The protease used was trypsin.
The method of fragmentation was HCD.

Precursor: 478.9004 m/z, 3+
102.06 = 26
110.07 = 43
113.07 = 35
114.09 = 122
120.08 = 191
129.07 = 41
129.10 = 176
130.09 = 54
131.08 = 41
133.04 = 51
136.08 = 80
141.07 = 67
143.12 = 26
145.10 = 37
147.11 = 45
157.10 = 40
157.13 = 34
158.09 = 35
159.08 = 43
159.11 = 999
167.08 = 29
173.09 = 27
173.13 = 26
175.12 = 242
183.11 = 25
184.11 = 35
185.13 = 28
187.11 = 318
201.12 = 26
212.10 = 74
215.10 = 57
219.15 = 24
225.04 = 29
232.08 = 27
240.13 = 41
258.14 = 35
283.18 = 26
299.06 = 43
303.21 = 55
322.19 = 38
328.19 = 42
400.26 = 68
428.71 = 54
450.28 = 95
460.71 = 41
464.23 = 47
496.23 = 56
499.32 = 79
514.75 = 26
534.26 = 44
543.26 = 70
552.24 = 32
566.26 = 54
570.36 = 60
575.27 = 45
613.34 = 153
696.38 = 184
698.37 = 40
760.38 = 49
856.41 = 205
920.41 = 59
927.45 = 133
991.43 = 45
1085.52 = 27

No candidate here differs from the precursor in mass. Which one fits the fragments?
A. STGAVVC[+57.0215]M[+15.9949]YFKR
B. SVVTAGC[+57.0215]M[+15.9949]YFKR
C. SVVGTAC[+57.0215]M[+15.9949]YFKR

Pick C, SVVGTAC[+57.0215]M[+15.9949]YFKR. Match counts for b and y ions: 7 for A, 9 for B and 11 for C.

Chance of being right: 99%
Matched peaks: 175.12 y1, 303.21 y2, 450.28 y3, 613.34 y4, 760.38 y5, 920.41 y6, 460.71 y6++, 991.43 y7, 496.23 y7++, 575.27 y9++, 187.11 b2, 158.09 y1-NH3, 696.38 y5-CH4SO, 856.41 y6-CH4SO, 428.71 y6-CH4SO++, 927.45 y7-CH4SO, 464.23 y7-CH4SO++, 1085.52 y9-CH4SO, 543.26 y9-CH4SO++, 566.26 y9-H2O++, 159.11 a2, 129.10 int. VG-CO, 131.08 int. GT-CO, 141.07 int. GT-H2O, 145.10 int. TA-CO, 157.10 int. VG, 159.08 int. GT, 173.09 int. TA, 232.08 int. AC[+57.0215], 240.13 int. VGT-H2O, 258.14 int. VGT, 120.08 imm F, 133.04 imm C(cam), 136.08 imm Y